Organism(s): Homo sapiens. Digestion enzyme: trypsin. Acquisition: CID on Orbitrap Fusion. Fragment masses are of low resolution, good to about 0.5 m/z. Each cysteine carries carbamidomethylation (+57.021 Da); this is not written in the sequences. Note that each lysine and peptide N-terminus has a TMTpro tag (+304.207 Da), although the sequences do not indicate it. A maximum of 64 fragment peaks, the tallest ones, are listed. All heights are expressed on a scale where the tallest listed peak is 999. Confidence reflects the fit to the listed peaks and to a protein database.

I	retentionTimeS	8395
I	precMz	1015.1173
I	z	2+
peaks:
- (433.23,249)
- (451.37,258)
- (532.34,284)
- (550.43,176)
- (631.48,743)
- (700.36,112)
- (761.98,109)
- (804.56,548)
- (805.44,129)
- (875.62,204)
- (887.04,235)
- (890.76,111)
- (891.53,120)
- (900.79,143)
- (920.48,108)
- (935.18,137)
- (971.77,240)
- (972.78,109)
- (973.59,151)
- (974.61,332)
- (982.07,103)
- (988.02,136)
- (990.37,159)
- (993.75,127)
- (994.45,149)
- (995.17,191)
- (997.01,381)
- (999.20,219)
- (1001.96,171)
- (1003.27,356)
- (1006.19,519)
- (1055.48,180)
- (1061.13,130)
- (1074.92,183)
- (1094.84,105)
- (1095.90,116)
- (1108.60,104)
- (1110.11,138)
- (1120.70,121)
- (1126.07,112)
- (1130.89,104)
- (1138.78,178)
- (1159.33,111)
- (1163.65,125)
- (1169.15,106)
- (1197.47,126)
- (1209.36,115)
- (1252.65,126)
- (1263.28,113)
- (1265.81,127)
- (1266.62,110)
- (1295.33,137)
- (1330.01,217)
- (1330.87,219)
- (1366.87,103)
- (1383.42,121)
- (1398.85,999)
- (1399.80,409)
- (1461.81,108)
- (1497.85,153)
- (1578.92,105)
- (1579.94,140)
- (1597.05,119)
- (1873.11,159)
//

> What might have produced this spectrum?
QVVPFVYQTIVK
P(correct): 99%

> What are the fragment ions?
433.23 (b1) | 451.37 (y1) | 532.34 (b2) | 550.43 (y2) | 631.48 (b3) | 875.62 (b5 or y5-NH3) | 974.61 (b6) | 1006.19 (precursor-H2O++) | 1120.70 (b7-NH3) | 1265.81 (b8) | 1266.62 (b8 iso1) | 1366.87 (b9) | 1398.85 (y9) | 1399.80 (y9 iso1) | 1461.81 (b10-H2O) | 1497.85 (y10) | 1578.92 (b11) | 1579.94 (y11-NH3) | 1597.05 (y11)